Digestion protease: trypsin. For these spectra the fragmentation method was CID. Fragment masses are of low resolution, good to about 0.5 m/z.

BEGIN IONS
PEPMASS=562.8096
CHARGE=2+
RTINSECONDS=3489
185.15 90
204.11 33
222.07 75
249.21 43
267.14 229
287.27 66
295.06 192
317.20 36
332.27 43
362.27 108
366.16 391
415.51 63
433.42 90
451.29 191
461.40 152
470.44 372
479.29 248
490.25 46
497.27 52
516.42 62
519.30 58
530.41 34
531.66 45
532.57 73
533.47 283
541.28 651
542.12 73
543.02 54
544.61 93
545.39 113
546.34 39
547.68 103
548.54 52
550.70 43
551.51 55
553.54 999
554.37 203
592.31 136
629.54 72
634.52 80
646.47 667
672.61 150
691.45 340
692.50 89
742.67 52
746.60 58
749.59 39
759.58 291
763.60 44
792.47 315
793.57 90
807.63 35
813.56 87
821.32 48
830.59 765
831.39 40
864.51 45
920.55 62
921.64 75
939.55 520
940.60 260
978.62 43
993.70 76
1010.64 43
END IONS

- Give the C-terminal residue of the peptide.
  Lysine, i.e. K.

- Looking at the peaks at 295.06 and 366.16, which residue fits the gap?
  The two peaks differ by 71.10; this matches alanine (A), residue mass 71.04.

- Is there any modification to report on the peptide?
  Yes, carbamylation on K6.

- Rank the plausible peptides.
  MYAIIK[+43.0058]TGGK, probability 90%

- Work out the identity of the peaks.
  y2: 204.11
a2: 267.14
b2: 295.06
y4: 362.27
b3: 366.16
a4: 451.29
b8(2+) or b4-18: 461.40
b4: 479.29
y5-17: 516.42
y5: 533.47
precursor-18(2+): 553.54
b5: 592.31
y6: 646.47
y7: 759.58
b6: 763.60
y8-17: 813.56
y8: 830.59
b7: 864.51
b8: 921.64
b9: 978.62
y9: 993.70

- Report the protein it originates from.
  Large ribosomal subunit protein bL21 (rplU, P26908), residues 1 to 10.